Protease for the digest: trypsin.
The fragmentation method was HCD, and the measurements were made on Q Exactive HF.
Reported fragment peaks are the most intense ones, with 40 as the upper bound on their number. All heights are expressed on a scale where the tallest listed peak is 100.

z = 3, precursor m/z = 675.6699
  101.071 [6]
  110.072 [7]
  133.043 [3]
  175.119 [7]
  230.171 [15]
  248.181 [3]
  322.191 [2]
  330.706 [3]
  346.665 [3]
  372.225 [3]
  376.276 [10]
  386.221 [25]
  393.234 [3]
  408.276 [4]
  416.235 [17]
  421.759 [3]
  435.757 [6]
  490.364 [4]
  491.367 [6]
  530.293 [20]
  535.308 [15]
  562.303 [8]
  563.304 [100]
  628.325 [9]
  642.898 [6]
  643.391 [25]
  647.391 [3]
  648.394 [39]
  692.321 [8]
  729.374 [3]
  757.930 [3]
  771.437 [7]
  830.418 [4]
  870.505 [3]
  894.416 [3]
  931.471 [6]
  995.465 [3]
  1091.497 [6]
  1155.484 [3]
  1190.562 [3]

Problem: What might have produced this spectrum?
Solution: [+229.1629]-YHIQVC[+57.0215]TTTPC[+57.0215]M[+15.9949]LR
Match confidence: 0.99

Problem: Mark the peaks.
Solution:
386.221  b4++
530.293  b2
230.171  whole tag
628.325  y5-CH4SO
692.321  y5
175.119  y1
771.437  b4
110.072  H immonium
435.757  b5++
1091.497  y9-CH4SO
931.471  y8-CH4SO
101.071  Q immonium
830.418  y7-CH4SO
393.234  b1
894.416  y7
1190.562  y10-CH4SO
729.374  y6-CH4SO
870.505  b5
346.665  y5++
995.465  y8
133.043  C(cam) immonium
322.191  b3++

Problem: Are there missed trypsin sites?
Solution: Missed sites: 0.

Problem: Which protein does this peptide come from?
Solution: NADH dehydrogenase [ubiquinone] flavoprotein 2, mitochondrial (Ndufv2, P19234), residues 129 to 142.

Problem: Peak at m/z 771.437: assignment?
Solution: What appears at m/z 771.437 is b4, namely the first 4 residues (YHIQ), charge 1+.